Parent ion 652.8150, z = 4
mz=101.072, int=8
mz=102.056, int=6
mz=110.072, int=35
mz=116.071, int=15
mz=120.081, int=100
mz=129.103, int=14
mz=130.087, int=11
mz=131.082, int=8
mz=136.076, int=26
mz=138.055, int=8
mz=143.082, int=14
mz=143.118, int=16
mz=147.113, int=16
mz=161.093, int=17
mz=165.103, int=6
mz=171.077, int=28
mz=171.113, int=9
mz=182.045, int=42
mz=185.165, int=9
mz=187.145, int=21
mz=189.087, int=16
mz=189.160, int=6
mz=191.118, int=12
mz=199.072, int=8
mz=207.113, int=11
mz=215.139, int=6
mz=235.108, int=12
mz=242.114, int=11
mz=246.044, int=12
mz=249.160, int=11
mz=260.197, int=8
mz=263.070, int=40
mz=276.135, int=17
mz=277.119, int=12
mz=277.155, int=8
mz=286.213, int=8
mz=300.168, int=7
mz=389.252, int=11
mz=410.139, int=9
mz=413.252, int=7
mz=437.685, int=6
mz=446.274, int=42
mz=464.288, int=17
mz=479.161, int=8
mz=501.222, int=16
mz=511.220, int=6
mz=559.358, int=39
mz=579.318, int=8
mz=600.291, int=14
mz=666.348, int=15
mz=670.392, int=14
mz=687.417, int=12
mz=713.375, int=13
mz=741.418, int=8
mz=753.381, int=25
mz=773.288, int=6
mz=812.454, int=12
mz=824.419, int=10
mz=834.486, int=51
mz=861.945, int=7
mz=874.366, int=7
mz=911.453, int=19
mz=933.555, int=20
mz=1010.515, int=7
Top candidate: DM[Oxidation]FSFEIPEHHVIVSASSDGFIK - 0.99
Bond coverage: 13 of 22; Observed mass: 2607.231 Da
Ion assignments: 102.056 E immonium | 110.072 H immonium | 120.081 F immonium | 129.103 y_1-H2O | 130.087 y_1-NH3 | 147.113 y_1 | 199.072 b_2-CH4SO | 260.197 y_2 | 263.070 b_2 | 410.139 b_3 | 464.288 y_4 | 479.161 b_4-H2O | 501.222 internal PEHH | 511.220 internal FSFE | 579.318 y_5 | 600.291 internal PEHHV | 666.348 y_6 | 713.375 internal PEHHVI | 753.381 y_7 | 773.288 b_6 | 824.419 y_8 | 861.945 y_16 2+ | 911.453 y_9 | 1010.515 y_10

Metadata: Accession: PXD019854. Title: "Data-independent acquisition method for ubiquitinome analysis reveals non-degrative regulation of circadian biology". Species of origin: Homo sapiens. Conditions of this sample: strain: U2OS; material: cells; treatment: MG132 (proteasome inhibitor); dose: 10 µM; time: 4 h; medium: DMEM with 10% fetal bovine serum; extract: diGly (K-ε-GG) antibody enrichment; fraction: pool P2. Enzyme used for proteolysis: trypsin. Note that the data were acquired on Q Exactive with HCD fragmentation.